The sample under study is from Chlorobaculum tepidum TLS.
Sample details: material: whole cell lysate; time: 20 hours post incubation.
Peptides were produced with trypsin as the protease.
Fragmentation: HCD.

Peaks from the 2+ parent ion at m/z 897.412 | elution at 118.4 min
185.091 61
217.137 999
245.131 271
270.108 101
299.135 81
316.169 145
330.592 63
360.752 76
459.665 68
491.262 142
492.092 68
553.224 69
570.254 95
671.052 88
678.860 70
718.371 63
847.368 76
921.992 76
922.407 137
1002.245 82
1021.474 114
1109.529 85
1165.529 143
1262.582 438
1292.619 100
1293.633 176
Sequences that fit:
* MIATDPGSVNDMASWAK - 90%
Mods: none
Elemental formula: C76H120N20O26S2
Share of listed intensity explained: 66%
Bonds covered: 7 of 16
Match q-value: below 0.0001
Source protein: UPF0033 domain-containing protein (CT0847, Q8KE43)
Location: 39-55
Observed mass: 1792.809 Da
Interpreted peaks:
217.137,a2+
1262.582,y12+
245.131,b2+
316.169,b3+
1165.529,y11+
491.262,y4+
922.407,y8+
1021.474,y9+
270.108,int. DPG
570.254,int. PGSVND